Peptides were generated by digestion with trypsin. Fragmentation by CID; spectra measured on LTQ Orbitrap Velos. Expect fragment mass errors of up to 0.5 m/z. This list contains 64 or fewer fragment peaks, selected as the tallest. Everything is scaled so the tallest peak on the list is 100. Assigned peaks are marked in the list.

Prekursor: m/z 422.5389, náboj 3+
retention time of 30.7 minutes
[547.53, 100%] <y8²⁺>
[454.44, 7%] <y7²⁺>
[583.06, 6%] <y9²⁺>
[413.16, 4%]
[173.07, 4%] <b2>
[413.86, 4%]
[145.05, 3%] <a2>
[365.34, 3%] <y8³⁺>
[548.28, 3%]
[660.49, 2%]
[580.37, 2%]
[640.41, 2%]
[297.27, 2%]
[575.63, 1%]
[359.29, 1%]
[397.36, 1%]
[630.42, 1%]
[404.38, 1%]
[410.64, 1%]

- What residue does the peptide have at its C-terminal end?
  Arginine, R.

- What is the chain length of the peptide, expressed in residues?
  The peptide has 10 residues.

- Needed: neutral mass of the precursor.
  1264.595 Da, obtained as 3 × (m/z − 1.00728).

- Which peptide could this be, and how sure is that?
  TAWNAEDRFR 0.99

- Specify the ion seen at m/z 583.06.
  For m/z 583.06, the assignment is y9²⁺: the last 9 residues (AWNAEDRFR), charge 2+.

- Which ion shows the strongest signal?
  What appears at m/z 547.53 is y8²⁺, namely the last 8 residues (WNAEDRFR), charge 2+.

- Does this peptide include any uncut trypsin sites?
  The number of missed sites is 1: after R8.

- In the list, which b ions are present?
  b2.